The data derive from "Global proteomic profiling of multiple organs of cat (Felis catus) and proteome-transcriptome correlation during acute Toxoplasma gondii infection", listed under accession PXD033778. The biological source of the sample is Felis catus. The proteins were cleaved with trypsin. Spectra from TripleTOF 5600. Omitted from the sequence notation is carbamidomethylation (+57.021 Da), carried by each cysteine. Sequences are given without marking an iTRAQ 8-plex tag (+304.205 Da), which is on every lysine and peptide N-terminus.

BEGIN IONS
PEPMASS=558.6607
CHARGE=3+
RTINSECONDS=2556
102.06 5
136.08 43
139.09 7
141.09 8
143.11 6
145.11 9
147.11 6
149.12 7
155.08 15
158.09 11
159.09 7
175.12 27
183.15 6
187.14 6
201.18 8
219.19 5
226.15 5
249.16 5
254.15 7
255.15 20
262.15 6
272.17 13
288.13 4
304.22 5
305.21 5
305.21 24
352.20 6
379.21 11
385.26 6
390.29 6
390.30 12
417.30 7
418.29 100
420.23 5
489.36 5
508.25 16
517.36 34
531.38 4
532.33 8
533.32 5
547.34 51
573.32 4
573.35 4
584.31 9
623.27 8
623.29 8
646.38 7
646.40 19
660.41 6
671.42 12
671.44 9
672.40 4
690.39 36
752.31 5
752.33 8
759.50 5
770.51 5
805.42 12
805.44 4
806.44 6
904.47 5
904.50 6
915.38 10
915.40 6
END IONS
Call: IVPGVVDGTFLPR, 90%
Modified residues: only the fixed ones; Calculated monoisotopic mass: 1672.9819 Da; Error: -12.9 ppm; Matched intensity: 47%; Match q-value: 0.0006; Residues the ladder does not order: P3-G4, G8-T9
Fragment assignments: 175.12 y1 +R, 272.17 y2 +P, 385.26 y3 +L, 532.33 y4 +F, 690.39 y6 +GT, 805.42 y7 +D, 904.50 y8 +V, 418.29 b1 +I, 517.36 b2 +V, 671.44 b4 +PG, 770.51 b5 +V, 158.09 y1-17, 255.15 y2-17, 390.30 a1, 489.36 a2, 155.08 internal PG, 254.15 internal VPG, 305.21 tag ion